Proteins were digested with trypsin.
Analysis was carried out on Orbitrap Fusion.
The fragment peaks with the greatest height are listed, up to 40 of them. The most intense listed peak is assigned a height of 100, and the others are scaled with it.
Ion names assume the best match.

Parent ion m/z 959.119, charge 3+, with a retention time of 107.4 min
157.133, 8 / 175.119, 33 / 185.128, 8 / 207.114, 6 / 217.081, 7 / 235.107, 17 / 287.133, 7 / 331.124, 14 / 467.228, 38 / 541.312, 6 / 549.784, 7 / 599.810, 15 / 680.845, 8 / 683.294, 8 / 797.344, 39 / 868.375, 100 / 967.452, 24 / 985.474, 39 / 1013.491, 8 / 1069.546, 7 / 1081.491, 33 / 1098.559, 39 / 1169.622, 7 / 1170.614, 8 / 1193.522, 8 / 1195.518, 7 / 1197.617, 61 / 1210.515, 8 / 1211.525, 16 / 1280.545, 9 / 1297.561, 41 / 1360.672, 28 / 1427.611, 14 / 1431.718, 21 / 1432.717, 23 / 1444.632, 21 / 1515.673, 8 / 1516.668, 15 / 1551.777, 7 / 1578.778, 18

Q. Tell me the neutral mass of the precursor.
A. The m/z less the proton mass (1.00728), all multiplied by 3, is 2874.335 Da.

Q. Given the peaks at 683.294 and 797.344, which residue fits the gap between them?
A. Between the peaks lies a gap of 114.050, matching asparagine (N), for which the residue mass is 114.043.

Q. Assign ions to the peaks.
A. 175.119 [y1 +R] | 467.228 [y3 +YE] | 683.294 [y5 +TD] | 797.344 [y6 +N] | 868.375 [y7 +A] | 967.452 [y8 +V] | 1081.491 [y9 +N] | 1210.515 [y10 +E] | 1297.561 [y11 +S] | 1444.632 [y12 +F] | 1515.673 [y13 +A] | 185.128 [b2 +AL] | 985.474 [b10] | 1098.559 [b11 +I] | 549.784 [b11^2] | 1197.617 [b12 +V] | 1360.672 [b13 +Y] | 680.845 [b13^2] | 1431.718 [b14 +A] | 1578.778 [b15 +F] | 287.133 [y2-NH3] | 1193.522 [y10-NH3] | 1280.545 [y11-NH3] | 1427.611 [y12-NH3] | 157.133 [a2] | 1169.622 [a12] | 207.114 [YA-CO internal] | 217.081 [SE internal] | 235.107 [YA internal] | 331.124 [SEN internal] | 1432.717 [b14 iso1] | 1516.668 [y13 iso1]

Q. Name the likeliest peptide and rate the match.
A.
1. ALNTAADRGDIVYAFSENVANTDYER (99%)

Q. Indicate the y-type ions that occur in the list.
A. y1, y3, y5, y6, y7, y8, y9, y10, y11, y12 and y13.

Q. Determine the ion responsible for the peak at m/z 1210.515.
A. The peak at m/z 1210.515 is the ion y10, which here means the last 10 residues (ENVANTDYER), charge 1+.

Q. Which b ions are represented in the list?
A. b2, b10, b11, b12, b13, b14 and b15.

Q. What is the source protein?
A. Bmp family protein (SPO2802, Q5LPP6, Ruegeria pomeroyi), residues 75 to 100.